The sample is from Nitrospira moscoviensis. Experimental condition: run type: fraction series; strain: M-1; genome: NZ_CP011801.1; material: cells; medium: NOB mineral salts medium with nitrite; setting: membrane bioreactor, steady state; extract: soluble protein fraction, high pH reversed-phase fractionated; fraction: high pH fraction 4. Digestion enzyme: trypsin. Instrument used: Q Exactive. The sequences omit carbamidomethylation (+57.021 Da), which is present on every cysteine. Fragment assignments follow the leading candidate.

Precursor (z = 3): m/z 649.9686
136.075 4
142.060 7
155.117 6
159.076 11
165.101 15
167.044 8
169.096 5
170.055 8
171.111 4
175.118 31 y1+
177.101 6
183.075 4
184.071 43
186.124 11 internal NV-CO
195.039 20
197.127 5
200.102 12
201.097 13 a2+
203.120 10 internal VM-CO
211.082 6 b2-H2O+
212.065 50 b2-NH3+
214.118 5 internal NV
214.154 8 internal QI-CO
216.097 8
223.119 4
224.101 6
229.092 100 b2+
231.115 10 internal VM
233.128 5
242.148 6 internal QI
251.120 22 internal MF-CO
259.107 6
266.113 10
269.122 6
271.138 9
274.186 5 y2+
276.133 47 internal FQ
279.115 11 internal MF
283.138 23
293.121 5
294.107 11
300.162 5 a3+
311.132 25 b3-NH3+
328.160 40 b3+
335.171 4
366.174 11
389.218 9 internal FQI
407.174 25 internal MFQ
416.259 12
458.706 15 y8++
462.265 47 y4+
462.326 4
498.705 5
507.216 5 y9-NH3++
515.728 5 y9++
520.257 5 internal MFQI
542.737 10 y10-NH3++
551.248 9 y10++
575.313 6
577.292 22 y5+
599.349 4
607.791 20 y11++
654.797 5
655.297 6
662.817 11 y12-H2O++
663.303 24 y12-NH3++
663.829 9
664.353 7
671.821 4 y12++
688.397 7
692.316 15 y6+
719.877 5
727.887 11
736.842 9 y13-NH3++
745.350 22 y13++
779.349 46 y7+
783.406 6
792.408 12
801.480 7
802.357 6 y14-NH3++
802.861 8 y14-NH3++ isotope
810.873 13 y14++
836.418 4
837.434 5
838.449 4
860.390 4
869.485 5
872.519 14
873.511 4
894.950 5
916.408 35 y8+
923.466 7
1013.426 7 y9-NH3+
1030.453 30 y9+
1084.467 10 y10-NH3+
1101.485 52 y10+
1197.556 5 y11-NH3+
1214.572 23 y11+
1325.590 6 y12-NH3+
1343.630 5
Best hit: NNVMFQIANHSDDSTVR
Probability: 0.99
Precursor mass error: -3.3 ppm
Intensity explained: 68%
Cleavages seen: 14 of 16
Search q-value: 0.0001
Protein's organism: Nitrospira moscoviensis
Neutral mass: 1946.884 Da